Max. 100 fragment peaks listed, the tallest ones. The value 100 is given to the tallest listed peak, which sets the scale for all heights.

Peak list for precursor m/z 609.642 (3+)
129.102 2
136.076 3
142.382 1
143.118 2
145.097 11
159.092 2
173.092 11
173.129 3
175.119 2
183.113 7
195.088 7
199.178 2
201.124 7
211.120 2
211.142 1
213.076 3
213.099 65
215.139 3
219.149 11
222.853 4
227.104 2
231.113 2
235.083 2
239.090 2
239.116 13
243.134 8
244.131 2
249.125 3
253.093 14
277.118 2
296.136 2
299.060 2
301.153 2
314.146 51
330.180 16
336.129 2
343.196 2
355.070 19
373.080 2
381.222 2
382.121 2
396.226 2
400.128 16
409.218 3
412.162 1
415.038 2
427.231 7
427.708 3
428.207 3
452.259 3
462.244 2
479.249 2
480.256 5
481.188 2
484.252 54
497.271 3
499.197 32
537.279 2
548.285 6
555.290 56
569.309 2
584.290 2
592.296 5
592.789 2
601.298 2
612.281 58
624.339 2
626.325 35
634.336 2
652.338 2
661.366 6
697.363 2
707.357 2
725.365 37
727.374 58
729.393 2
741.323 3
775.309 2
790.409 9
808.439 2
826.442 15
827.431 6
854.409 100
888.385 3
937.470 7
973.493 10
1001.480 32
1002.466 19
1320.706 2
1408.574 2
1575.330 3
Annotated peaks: 213.099 y2 +HG, 314.146 y3 +T, 427.231 y4 +I, 484.252 y5 +G, 555.290 y6 +A, 626.325 y7 +A, 727.374 y8 +T, 826.442 y9 +V, 253.093 b2 +DH, 400.128 b3 +M(ox), 499.197 b4 +V, 612.281 b5 +L, 725.365 b6 +L, 854.409 b7 +E, 427.708 b7^2, 1001.480 b8 +F, 601.298 b10^2 +VT, 195.088 y2-18, 296.136 y3-18, 409.218 y4-18, 537.279 y6-18, 808.439 y9-18, 235.083 b2-18, 336.129 b3-64, 382.121 b3-18, 481.188 b4-18, 548.285 b5-64, 661.366 b6-64, 707.357 b6-18, 790.409 b7-64, 592.296 b10-18^2, 584.290 a5, 145.097 int. TA-28, 173.092 int. TA, 173.129 int. VT-28, 183.113 int. VT-18, 201.124 int. VT, 211.120 int. TH-28, 215.139 int. IT, 239.116 int. TH, 243.134 int. LE, 244.131 int. TAA, 249.125 int. EF-28, 277.118 int. EF, 301.153 int. TAAG, 343.196 int. VTAA
Sequence: DHM(ox)VLLEFVTAAGITHG 99%
Mods: oxidation on M3 | Calculated monoisotopic mass: 1825.9033 Da | Matched intensity: 82% | Cleavages seen: 14 of 16 | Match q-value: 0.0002 | Specificity: one end was not made by the enzyme

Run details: This one is from Verticillium dahliae JR2. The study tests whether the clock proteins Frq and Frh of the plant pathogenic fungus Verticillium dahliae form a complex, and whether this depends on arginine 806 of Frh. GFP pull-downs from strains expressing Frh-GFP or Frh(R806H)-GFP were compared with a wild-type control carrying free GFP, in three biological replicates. Digestion protease: trypsin. Instrument | Q Exactive HF. Charge deconvolution was applied to those fragments whose charge was readable.